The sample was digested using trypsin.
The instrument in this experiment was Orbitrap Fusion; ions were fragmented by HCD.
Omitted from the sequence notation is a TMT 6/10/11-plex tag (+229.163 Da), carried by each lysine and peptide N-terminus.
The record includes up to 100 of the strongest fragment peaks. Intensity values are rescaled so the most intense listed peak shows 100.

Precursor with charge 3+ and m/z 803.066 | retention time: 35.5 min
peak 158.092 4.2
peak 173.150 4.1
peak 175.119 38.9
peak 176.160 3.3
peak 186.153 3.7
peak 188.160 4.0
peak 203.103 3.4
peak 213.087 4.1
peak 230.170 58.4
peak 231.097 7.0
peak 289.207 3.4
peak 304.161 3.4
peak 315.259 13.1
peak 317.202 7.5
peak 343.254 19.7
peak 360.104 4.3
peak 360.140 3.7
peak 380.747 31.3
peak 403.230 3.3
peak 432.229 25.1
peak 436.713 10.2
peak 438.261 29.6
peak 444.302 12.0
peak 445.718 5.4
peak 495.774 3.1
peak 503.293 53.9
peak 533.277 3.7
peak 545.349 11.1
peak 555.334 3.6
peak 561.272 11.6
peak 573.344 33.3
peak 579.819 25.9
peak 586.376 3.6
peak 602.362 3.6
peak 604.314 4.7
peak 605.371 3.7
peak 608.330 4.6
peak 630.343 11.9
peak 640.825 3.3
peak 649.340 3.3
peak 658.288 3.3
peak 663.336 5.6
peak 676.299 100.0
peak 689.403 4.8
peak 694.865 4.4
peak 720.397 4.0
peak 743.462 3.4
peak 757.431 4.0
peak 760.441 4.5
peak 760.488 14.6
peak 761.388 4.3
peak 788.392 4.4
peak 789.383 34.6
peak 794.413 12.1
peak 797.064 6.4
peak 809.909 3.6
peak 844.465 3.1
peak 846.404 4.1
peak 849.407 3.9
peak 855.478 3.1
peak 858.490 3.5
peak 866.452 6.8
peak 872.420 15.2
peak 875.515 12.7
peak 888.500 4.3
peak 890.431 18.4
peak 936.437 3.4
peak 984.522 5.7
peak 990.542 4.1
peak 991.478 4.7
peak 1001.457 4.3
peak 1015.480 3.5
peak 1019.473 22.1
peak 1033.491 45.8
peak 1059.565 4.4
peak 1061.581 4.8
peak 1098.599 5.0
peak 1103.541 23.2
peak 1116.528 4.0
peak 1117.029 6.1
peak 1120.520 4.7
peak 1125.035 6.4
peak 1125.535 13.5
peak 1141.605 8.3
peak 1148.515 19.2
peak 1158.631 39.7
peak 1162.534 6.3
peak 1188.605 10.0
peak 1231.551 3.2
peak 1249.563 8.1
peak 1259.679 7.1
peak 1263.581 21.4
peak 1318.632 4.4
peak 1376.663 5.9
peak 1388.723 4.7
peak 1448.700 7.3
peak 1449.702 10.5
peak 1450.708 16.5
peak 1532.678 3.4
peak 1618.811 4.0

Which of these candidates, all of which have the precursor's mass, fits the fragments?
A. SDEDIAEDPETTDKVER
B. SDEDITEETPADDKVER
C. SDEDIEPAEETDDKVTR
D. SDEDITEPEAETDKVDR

The answer is B. Matched ions (b and y): 17 for A, 29 for B, 11 for C and 15 for D.

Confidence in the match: 99%
Ion assignments:
y(1)	175.12
y(2)	304.16
y(3)	403.23
y(4)	760.49
y(4)^2	380.75
y(5)	875.52
y(5)^2	438.26
y(6)	990.54
y(6)^2	495.77
y(7)	1061.58
y(8)	1158.63
y(8)^2	579.82
y(9)	1259.68
y(9)^2	630.34
y(10)	1388.72
y(10)^2	694.87
y(12)	1618.81
y(12)^2	809.91
y(13)^2	866.45
b(1)	317.20
b(2)	432.23
b(3)	561.27
b(4)	676.30
b(5)	789.38
b(6)	890.43
b(7)	1019.47
b(8)	1148.52
b(9)	1249.56
b(12)	1532.68
y(1)-17	158.09
y(4)-17	743.46
y(5)-17	858.49
y(8)-17	1141.61
b(4)-18	658.29
b(6)-18	872.42
b(7)-18	1001.46
b(9)-18	1231.55
a(1)	289.21
a(3)	533.28
a(5)	761.39
a(7)	991.48
a(8)	1120.52
precursor-18^3	797.06
int. TE-28	203.10
int. TE-18	213.09
int. TE	231.10
int. DED	360.10
int. TEE	360.14
int. KVE	586.38
int. PADDKV	855.48
intact tag	230.17